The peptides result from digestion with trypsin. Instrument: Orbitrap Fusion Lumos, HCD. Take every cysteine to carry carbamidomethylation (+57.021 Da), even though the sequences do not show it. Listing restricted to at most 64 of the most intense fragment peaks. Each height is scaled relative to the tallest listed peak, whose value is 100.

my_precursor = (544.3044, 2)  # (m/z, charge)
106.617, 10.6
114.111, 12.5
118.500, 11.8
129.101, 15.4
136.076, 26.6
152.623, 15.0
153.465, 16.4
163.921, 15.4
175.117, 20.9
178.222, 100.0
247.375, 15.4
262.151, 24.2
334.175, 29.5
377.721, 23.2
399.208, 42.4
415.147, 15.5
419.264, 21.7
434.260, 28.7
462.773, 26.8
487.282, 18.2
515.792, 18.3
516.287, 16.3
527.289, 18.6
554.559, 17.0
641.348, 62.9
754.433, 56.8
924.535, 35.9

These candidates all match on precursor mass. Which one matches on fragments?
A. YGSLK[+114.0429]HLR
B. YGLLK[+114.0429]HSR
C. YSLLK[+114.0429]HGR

Answer: B (YGLLK[+114.0429]HSR). The number of matched b and y ions is 4 for A, 10 for B and 4 for C.

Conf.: confident
Assignments: Y immonium (136.076), y1 (175.117), y2 (262.151), b3 (334.175), y5++ (377.721), y3 (399.208), y6++ (434.260), y7++ (462.773), y4 (641.348), y5 (754.433), y7 (924.535)